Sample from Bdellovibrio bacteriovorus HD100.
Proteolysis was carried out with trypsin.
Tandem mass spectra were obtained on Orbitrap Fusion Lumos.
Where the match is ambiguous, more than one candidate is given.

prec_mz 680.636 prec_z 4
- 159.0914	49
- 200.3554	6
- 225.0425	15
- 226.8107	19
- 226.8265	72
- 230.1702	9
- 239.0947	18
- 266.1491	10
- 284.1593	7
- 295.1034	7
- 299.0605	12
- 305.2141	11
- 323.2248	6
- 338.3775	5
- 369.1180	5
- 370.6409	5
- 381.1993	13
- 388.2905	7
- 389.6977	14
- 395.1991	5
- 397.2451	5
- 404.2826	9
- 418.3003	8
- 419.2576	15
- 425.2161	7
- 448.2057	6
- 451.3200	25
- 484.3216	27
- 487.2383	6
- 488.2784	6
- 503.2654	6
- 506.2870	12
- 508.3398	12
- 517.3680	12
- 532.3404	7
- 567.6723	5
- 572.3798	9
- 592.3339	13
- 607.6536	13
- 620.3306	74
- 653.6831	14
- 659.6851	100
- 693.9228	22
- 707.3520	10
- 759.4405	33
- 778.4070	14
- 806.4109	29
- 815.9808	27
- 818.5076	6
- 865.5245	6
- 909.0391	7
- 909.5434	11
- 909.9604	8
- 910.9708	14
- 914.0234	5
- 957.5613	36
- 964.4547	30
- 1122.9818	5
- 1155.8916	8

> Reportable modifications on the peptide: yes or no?
Yes. What should be reported: a TMTpro tag on the N-terminus and a TMTpro tag on K13.

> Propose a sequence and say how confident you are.
(+304.21)-NSNWPSVLMNENK(+304.21)IPVIR (99%)

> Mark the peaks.
b3 = 620.33, imm. W = 159.09, y14(2+) = 957.56, y10(2+) = 759.44, b4 = 806.41, y11(2+) = 815.98, y4 = 484.32, y9(2+) = 693.92, b1 = 419.26, a3 = 592.33, b2 = 506.29, tag ion = 305.21, y13(2+) isotope = 909.54, int PSV-H2O = 266.15, y7(2+) = 572.38, y13(2+) = 909.04, int PSV = 284.16, b2-H2O = 488.28, y12(2+) = 865.52, int PSVL = 397.25

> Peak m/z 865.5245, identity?
m/z 865.5245 = y12(2+); the last 12 residues (VLMNENKIPVIR), charge 2+.

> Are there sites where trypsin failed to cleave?
The peptide has 1, after K13.